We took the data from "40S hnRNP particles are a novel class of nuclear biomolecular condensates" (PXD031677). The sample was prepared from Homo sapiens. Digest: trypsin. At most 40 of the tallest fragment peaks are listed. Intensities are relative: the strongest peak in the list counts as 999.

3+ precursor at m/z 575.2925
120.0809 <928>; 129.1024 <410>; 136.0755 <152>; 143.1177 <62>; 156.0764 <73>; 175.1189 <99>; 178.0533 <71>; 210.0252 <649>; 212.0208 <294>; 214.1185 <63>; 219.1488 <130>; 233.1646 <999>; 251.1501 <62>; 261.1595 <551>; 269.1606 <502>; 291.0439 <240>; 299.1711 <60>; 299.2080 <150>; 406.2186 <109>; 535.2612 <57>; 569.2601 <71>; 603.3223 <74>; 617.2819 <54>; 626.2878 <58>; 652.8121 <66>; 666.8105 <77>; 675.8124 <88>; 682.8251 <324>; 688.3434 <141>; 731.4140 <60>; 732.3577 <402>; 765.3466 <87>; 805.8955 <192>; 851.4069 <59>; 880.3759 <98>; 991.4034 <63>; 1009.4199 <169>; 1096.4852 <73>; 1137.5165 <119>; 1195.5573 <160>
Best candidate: IFVGGIKEDTEEHHL
P(correct): 50%
Next best: LFVGGIKEDTEEHHL (confidence 50%)
Fragment ions, assuming the first: {"a2": 233.1646, "Imm-F": 120.0809, "b2": 261.1595, "y2": 269.1606, "y13++": 732.3577, "y12++": 682.8251, "y14++": 805.8955, "y8": 1009.4199, "int. GIK": 299.2080, "y9": 1137.5165, "y3": 406.2186, "y7": 880.3759, "y6": 765.3466, "y9++": 569.2601, "y8-H2O": 991.4034, "int. VGG": 214.1185, "y2-H2O": 251.1501, "y4": 535.2612}